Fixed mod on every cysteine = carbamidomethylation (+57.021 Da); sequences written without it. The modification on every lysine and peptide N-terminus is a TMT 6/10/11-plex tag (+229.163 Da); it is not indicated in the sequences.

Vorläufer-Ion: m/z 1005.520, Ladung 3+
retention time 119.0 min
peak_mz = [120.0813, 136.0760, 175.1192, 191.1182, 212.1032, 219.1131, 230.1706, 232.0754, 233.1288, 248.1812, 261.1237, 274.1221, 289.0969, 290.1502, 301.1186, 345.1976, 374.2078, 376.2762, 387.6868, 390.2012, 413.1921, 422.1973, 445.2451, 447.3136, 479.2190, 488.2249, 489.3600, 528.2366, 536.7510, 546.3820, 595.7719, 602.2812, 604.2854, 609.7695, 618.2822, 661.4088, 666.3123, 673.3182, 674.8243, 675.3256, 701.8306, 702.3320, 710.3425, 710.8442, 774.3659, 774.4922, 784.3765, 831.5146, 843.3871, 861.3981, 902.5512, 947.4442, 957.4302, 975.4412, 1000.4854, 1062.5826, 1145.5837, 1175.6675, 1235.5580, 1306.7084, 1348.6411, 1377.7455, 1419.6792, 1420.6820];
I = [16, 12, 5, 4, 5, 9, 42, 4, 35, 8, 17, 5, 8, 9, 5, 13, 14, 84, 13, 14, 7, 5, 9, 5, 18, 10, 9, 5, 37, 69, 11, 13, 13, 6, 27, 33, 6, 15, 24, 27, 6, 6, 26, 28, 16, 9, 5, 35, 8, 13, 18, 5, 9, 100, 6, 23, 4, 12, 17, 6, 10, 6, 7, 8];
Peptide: CPDATSNPYLAFAAMLCAGIDGIK, probability 90%
Cleavages seen: 20 of 23
Precursor neutral mass: 3013.538 Da
Residues the ladder does not order: P2-D3, P8-Y9, F12-A13
Peak annotations: F immonium (120.0813); Y immonium (136.0760); internal AF-CO (191.1182); internal NP (212.1032); internal AF (219.1131); cleaved tag (230.1706); internal CA (232.0754); internal PY-CO (233.1288); internal PY (261.1237); internal LC (274.1221); internal CAG (289.0969); internal AFA (290.1502); internal PYL (374.2078); y1 (376.2762); b1 (390.2012); internal PYLA (445.2451); y2 (489.3600); y3 (546.3820); b3 (602.2812); y4 (661.4088); b4 (673.3182); b5 (774.3659); y5 (774.4922); y6 (831.5146); b6-H2O (843.3871); b6 (861.3981); y7 (902.5512); a7 (947.4442); b7-H2O (957.4302); b7 (975.4412); y8 (1062.5826); y9 (1175.6675); b9 (1235.5580); y10 (1306.7084); b10 (1348.6411); y11 (1377.7455); b11 (1419.6792); b11 isotope (1420.6820)

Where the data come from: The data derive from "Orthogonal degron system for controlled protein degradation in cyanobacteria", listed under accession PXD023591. organism=Synechococcus elongatus PCC 7942 = FACHB-805. The protease used was trypsin.